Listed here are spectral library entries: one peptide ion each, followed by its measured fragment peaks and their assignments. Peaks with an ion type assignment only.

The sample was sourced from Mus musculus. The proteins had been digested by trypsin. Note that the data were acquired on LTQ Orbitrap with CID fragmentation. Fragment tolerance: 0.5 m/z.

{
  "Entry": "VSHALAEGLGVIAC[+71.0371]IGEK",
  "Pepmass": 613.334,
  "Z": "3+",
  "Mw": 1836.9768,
  "mz": [276.32, 402.85, 446.49, 468.30, 517.90, 574.53, 620.45, 691.43, 692.43, 696.89, 753.57, 782.09, 804.60, 805.58, 846.60, 935.70, 936.53, 1034.73],
  "relInt": [10.9, 31.6, 12.7, 18.2, 55.3, 84.0, 21.3, 73.7, 20.5, 20.4, 33.0, 100.0, 69.9, 13.1, 38.3, 20.0, 12.3, 27.4],
  "label": ["y2", "y7++", "y4", "b10++", "b11++", "b12++", "y5", "y6", "y6 M+1", "b14++", "b15++", "b16++", "y7", "y7 M+1", "b17++", "b10", "b10 M+1", "b11"]
}
Est. probability: 90%